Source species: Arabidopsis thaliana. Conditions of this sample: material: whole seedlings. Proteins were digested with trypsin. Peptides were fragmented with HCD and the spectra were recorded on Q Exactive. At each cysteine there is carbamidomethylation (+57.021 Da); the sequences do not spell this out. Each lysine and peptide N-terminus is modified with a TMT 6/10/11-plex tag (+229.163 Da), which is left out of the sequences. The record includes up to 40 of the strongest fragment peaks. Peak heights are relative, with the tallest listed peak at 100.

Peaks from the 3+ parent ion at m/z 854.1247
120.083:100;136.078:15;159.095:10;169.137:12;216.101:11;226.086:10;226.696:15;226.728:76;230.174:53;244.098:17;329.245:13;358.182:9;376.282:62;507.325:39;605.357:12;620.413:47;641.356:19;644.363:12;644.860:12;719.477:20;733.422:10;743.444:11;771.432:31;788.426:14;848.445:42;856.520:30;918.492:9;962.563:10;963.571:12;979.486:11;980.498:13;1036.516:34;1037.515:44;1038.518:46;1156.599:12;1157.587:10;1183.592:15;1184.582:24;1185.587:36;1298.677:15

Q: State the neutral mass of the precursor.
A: It is 2559.352 Da, since (m/z − 1.00728) × 3 gives that value.

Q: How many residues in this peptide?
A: It contains 18 residues.

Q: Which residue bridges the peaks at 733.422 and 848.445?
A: The gap equals 115.023 and corresponds to aspartate (D), which has a residue mass of 115.027.

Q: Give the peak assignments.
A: 120.083 (immonium F) | 216.101 (internal SQ) | 230.174 (tag ion) | 244.098 (internal QD) | 329.245 (b1) | 376.282 (y1) | 507.325 (y2) | 605.357 (b3) | 620.413 (y3) | 719.477 (y4) | 733.422 (b4) | 848.445 (b5) | 962.563 (y6) | 963.571 (y6 M+1) | 979.486 (b6) | 980.498 (b6 M+1) | 1036.516 (b7) | 1183.592 (b8)

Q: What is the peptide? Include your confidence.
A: VFEQDMGFLSSQNEVLMK
How sure: 0.99
Other candidates: none found

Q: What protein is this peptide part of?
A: Protein TIC 55, chloroplastic (TIC55, Q9SK50), residues 359 to 376 (shared; other genes: 1).

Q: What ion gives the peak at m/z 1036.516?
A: m/z: 1036.516 | Ion: b7 | Description: the first 7 residues (VFEQDMG), charge 1+

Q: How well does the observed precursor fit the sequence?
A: The computed m/z is 854.1112; the error is therefore +15.8 ppm.

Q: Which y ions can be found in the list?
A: y1, y2, y3, y4 and y6.